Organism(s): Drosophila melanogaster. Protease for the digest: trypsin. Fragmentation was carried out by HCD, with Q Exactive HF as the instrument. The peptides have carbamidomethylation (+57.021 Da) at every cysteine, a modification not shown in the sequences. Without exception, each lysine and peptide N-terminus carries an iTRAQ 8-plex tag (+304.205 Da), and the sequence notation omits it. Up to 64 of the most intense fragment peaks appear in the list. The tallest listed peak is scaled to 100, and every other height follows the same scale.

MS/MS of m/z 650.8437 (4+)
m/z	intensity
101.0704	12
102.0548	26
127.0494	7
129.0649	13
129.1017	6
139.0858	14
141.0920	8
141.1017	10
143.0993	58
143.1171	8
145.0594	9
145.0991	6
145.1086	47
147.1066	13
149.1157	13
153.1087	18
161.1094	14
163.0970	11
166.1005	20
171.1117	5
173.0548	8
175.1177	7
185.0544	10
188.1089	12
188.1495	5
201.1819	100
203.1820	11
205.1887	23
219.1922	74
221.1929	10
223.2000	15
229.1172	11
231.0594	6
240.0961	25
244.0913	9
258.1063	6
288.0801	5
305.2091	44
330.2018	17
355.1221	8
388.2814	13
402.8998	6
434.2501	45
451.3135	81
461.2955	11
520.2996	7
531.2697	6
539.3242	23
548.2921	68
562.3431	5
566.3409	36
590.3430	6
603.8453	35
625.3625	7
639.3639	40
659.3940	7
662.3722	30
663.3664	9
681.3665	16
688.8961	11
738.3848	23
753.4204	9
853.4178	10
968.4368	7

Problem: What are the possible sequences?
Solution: ENPKEAVEQDNGN[+0.9840]DK
Match confidence: highly likely, 95%
Other contenders: none

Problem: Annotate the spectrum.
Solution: 451.3135 y(1) | 566.3409 y(2) | 681.3665 y(3) | 738.3848 y(4) | 434.2501 b(1) | 548.2921 b(2) | 539.3242 b(4)^2+ | 603.8453 b(5)^2+ | 639.3639 b(6)^2+ | 688.8961 b(7)^2+ | 753.4204 b(8)^2+ | 531.2697 b(2)-NH3 | 520.2996 a(2) | 288.0801 GN[+0.9840]D internal | 659.3940 PKE internal | 101.0704 immonium Q | 102.0548 immonium E | 305.2091 tag ion

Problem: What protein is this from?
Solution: Heat shock protein 23 (Hsp23, P02516), residues 172 to 186.